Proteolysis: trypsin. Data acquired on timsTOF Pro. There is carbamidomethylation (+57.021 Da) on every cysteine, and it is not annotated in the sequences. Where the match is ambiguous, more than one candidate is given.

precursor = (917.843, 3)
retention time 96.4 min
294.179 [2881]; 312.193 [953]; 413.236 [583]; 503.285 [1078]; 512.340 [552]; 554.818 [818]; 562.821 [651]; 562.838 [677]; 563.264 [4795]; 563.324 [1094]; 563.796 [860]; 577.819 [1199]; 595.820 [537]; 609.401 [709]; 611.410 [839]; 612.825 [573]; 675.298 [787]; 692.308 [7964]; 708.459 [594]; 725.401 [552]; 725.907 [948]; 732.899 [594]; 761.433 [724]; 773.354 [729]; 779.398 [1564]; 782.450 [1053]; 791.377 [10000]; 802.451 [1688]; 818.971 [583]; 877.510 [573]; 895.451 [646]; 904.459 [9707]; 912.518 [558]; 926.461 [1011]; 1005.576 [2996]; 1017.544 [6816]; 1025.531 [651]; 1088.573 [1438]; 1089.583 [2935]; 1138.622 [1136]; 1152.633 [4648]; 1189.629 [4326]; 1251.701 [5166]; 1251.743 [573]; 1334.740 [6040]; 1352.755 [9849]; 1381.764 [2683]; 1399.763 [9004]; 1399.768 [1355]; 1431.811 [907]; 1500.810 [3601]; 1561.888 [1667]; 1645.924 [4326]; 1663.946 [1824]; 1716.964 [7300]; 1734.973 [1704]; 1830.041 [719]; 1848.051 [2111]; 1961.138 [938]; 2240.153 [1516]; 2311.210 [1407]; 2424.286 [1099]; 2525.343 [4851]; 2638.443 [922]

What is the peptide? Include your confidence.
1. ILTLAVEHQFVTPLTALLVESEEAK, probability 99%

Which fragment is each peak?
{"294.179": "int(TPL-H2O)", "312.193": "int(TPL)", "413.236": "int(LAVE)", "503.285": "b9++", "512.340": "b5", "563.264": "y5", "611.410": "b6", "692.308": "y6", "725.401": "b13++", "725.907": "b13++ isotope", "791.377": "y7", "877.510": "b8", "904.459": "y8", "1005.576": "b9", "1017.544": "y9", "1088.573": "y10", "1152.633": "b10", "1189.629": "y11", "1251.701": "b11", "1334.740": "b12-H2O", "1352.755": "b12", "1381.764": "y13-H2O", "1399.768": "y13", "1500.810": "y14", "1645.924": "b15-H2O", "1663.946": "b15", "1716.964": "b16-H2O", "1734.973": "b16", "1830.041": "b17-H2O", "1848.051": "b17", "1961.138": "b18", "2240.153": "y20", "2311.210": "y21", "2424.286": "y22", "2525.343": "y23", "2638.443": "y24"}

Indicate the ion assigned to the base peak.
m/z 791.377, ion y7, the last 7 residues (VESEEAK), charge 1+.

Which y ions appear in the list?
y5, y6, y7, y8, y9, y10, y11, y13, y14, y20, y21, y22, y23 and y24.

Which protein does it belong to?
Inter-alpha-trypsin inhibitor heavy chain H2 (LOC106609267, A0A1S3SG78, Salmo salar), residues 603 to 627 (shared; other genes: 2).